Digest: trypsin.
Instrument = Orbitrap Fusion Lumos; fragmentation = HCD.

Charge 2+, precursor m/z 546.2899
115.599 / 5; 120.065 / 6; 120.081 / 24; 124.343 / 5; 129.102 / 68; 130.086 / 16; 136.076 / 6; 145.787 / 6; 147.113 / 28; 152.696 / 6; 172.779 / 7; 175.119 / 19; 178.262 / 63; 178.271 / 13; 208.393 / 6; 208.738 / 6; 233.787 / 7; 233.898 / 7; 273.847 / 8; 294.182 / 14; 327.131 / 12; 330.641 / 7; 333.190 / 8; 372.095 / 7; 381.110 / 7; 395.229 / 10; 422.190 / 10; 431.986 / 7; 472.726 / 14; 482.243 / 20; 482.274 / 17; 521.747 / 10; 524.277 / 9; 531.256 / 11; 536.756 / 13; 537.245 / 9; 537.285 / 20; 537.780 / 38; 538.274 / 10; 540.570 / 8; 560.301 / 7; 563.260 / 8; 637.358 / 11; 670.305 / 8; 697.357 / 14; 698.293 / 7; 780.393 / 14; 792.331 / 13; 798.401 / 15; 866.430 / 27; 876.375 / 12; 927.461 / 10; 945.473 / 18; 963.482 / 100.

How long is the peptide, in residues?
The peptide has 9 residues.

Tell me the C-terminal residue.
Lysine (K).

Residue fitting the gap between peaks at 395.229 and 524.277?
The residue matching the gap of 129.048 is glutamate (E), residue mass 129.043.

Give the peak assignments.
147.113 -> y1, 294.182 -> y2, 395.229 -> y3, 524.277 -> y4, 637.358 -> y5, 866.430 -> y7, 963.482 -> y8, 482.243 -> y8++, 697.357 -> b6, 798.401 -> b7, 945.473 -> b8, 129.102 -> y1-H2O, 130.086 -> y1-NH3, 780.393 -> b7-H2O, 927.461 -> b8-H2O, 537.285 -> p-H2O++, 537.780 -> p-NH3++, 327.131 -> internal PND, 670.305 -> internal PNDIET, 120.081 -> immonium F

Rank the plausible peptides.
KPNDIETFK
Certainty: secure
Not ruled out: none found